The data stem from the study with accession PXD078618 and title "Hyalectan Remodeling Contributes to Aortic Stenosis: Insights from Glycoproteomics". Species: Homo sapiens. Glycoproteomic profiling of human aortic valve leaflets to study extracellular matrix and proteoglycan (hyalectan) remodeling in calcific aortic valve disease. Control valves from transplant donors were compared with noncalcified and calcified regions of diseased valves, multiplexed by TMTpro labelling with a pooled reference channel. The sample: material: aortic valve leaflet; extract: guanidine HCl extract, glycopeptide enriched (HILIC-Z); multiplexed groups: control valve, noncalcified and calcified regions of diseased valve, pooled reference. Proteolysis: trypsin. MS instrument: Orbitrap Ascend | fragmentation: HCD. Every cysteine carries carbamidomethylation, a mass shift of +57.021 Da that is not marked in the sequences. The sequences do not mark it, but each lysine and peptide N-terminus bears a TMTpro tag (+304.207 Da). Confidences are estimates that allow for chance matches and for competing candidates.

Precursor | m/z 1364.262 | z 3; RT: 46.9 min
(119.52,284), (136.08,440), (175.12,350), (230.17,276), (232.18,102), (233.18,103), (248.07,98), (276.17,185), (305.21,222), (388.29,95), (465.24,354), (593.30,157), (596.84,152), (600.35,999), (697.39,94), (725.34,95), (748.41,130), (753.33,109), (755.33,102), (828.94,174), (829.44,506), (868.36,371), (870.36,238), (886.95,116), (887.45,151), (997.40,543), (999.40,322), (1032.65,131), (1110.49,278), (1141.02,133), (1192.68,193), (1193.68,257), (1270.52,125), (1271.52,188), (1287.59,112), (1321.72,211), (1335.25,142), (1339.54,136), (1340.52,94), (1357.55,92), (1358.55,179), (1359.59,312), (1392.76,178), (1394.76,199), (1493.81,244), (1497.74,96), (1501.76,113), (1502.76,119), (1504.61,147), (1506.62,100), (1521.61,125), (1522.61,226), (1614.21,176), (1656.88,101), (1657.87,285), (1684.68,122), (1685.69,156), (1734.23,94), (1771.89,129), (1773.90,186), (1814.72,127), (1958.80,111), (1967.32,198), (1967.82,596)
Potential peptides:
* CQCDELCSYYQSCCTDYTAECKPQVTR: 99%
PTMs: only the fixed ones
Chemical formula: C155[13C]14H262N42[15N]4O59S6
Monoisotopic mass: 4089.7591 Da
Explained intensity: 50%
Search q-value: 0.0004
Source protein: Vitronectin (VTN, P04004)
Protein's organism: Homo sapiens
Observed mass: 4089.764 Da
Residues the ladder does not order: Y9-T15, P23-V25
Identified fragments: immonium Y (136.08), y1 (175.12), internal-CS (248.07), y2 (276.17), whole tag (305.21), b1 (465.24), b2 (593.30), y7 2+ (596.84), y5 (600.35), a3 (725.34), b3 (753.33), y11 2+ (828.94), b4 (868.36), b5 (997.40), y6 (1032.65), b6 (1110.49), y7 (1192.68), y7 M+1 (1193.68), b7 (1270.52), b7 M+1 (1271.52), y8 (1321.72), b8-H2O (1339.54), b8-NH3 (1340.52), b8 (1357.55), y9 (1392.76), y10 (1493.81), y11 (1656.88), y12 (1771.89)